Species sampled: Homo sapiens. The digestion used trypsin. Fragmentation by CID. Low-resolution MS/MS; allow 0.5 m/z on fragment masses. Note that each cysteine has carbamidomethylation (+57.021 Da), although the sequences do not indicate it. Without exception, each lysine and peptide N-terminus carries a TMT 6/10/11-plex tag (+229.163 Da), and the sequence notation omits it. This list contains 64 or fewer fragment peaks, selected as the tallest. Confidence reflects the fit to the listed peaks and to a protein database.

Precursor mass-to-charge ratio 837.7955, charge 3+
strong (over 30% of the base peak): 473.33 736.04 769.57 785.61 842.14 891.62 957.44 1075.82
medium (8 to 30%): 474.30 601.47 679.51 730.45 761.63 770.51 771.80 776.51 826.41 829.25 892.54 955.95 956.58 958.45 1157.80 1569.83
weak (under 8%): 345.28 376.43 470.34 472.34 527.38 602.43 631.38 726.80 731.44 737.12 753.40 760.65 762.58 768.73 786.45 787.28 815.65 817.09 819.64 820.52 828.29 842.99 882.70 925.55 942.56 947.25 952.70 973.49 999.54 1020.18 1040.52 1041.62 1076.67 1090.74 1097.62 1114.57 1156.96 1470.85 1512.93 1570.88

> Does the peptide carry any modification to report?
Nope.

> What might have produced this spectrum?
1) EPAPETADGPYLVIVEQPK 99%

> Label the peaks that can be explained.
891.62 -> b15++, 473.33 -> y2, 785.61 -> b13++, 736.04 -> b12++, 842.14 -> b14++, 955.95 -> b16++, 730.45 -> y4, 474.30 -> y2 13C, 826.41 -> a6, 679.51 -> b11++, 1569.83 -> b13, 601.47 -> y3, 776.51 -> b13-H2O++, 829.25 -> y13++, 942.56 -> y6, 527.38 -> b3, 1570.88 -> b13 13C, 1040.52 -> b8, 820.52 -> y13-H2O++, 731.44 -> y4 13C, 1097.62 -> b9, 602.43 -> y3 13C, 1470.85 -> b12, 753.40 -> b5, 376.43 -> y1

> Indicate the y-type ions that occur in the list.
y1, y2, y3, y4, y6 and y13.

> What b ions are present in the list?
b3, b5, b8, b9, b11, b12, b13, b14, b15 and b16.

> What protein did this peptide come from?
Nuclear factor NF-kappa-B p100 subunit (NFKB2, Q00653), residues 29 to 47.

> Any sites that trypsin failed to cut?
The peptide contains none.